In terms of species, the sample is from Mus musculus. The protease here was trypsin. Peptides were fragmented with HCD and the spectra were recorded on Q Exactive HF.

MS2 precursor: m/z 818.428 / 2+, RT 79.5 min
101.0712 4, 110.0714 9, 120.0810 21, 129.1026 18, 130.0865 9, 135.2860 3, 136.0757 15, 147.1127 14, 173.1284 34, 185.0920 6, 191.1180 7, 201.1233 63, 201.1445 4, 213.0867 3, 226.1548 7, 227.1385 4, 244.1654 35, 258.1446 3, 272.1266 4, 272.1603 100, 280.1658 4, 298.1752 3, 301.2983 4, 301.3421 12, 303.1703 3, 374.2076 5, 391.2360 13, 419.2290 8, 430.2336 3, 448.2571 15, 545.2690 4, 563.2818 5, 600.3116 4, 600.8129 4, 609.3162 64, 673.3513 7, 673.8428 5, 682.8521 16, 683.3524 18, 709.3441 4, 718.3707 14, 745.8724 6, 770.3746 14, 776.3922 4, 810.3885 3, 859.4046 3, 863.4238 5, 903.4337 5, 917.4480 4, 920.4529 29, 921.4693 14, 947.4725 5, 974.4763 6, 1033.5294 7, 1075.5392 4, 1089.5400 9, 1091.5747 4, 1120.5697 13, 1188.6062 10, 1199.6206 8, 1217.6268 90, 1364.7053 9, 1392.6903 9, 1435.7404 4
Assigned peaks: y1 (147.1127), y2 (244.1654), y3 (391.2360), y4 (448.2571), y5 (563.2818), y9 (920.4529), y11 (1120.5697), y12 (1217.6268), y12^2 (609.3162), y13 (1364.7053), y13^2 (682.8521), y14 (1435.7404), y14^2 (718.3707), b2 (201.1233), b3 (272.1603), b4 (419.2290), b12 (1188.6062), b14 (1392.6903), y1-H2O (129.1026), y1-NH3 (130.0865), y2-H2O (226.1548), y2-NH3 (227.1385), y3-NH3 (374.2076), y9-NH3 (903.4337), y12-H2O (1199.6206), y12-H2O^2 (600.3116), y13-H2O^2 (673.8428), a2 (173.1284), internal PS (185.0920), internal SIG (258.1446), internal PSI-H2O (280.1658), internal PSI (298.1752), imm F (120.0810), y12-H2O^2 M+1 (600.8129), y13^2 M+1 (683.3524)
Interpretation: SIAFPSIGSGRN[+0.9840]GFPK (prob. 99%)
PTMs: deamidation on N12 | Intensity explained: 79% | Bond coverage: 10 of 15 | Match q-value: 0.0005 | From protein: Core histone macro-H2A.1 (Macroh2a1, Q9QZQ8) | Residues: 305-320